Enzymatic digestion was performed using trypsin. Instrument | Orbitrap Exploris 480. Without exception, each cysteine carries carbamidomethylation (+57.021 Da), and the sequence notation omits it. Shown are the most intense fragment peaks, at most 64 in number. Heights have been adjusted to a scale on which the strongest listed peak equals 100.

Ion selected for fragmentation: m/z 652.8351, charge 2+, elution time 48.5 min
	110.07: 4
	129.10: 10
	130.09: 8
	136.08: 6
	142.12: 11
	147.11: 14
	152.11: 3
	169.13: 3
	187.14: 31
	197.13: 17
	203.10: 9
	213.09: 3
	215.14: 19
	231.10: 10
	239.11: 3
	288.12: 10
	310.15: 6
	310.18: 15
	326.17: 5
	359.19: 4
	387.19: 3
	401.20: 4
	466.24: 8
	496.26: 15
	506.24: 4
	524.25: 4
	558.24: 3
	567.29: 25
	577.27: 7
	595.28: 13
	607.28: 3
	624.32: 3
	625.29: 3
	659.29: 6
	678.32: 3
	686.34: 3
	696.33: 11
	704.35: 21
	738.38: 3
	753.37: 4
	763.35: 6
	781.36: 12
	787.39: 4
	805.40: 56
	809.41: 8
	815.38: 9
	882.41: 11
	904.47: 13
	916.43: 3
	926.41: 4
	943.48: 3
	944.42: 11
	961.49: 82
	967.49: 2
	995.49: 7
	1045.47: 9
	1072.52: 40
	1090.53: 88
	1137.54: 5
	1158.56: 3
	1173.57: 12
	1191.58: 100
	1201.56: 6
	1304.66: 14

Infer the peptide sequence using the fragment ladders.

For precursor m/z 652.8351 and charge 2+: neutral mass 1303.656 Da.

y series from the C-terminal end, starting value H2O + H+ (19.018):
y1 147.11: +128.09 = K
y2 310.18: +163.07 = Y
y4 567.29: +257.11 = a mass that would fit A + W, or E + Q
y5 704.35: +137.06 = H
y6 805.40: +101.05 = T
y7 904.47: +99.07 = V
y8 961.49: +57.02 = G
y9 1090.53: +129.04 = E
y10 1191.58: +101.05 = T
Subtracting the last y ion from MH+: 113.08 = L/I

b series, read from the N-terminus, starting from a proton (1.007):
b2 215.14: +214.13 = a mass that would fit L/I + T
b(n) 401.20: +186.06 = a mass that would fit W, or A + D, or E + G
b(n) 738.38: +337.18 = a stretch of undetermined residues
b(n) 809.41: +71.03 = A
b(n) 995.49: +186.08 = W
b(n) 1158.56: +163.07 = Y
From the end of the b ladder to the whole peptide (MH+, less water): 128.09 = K

The spectrum matches ITEGVTHAWYK, whose calculated mass is 1303.656 Da. The masses do not tell L from I, so that choice is not read from the ladders.

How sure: firm, 99%
Assignments: 110.07 -> imm H; 129.10 -> y1-H2O+; 130.09 -> y1-NH3+; 136.08 -> imm Y; 147.11 -> y1+; 187.14 -> a2+; 197.13 -> b2-H2O+; 203.10 -> TE-CO internal; 213.09 -> TE-H2O internal; 215.14 -> b2+; 231.10 -> TE internal; 239.11 -> TH internal; 288.12 -> TEG internal; 310.15 -> THA internal; 310.18 -> y2+; 326.17 -> b3-H2O+; 387.19 -> TEGV internal; 401.20 -> b4+; 558.24 -> HAWY internal; 567.29 -> y4+; 704.35 -> y5+; 738.38 -> b7+; 787.39 -> y6-H2O+; 805.40 -> y6+; 809.41 -> b8+; 904.47 -> y7+; 943.48 -> y8-H2O+; 961.49 -> y8+; 967.49 -> a9+; 995.49 -> b9+; 1072.52 -> y9-H2O+; 1090.53 -> y9+; 1158.56 -> b10+; 1173.57 -> y10-H2O+; 1191.58 -> y10+; 1304.66 -> p+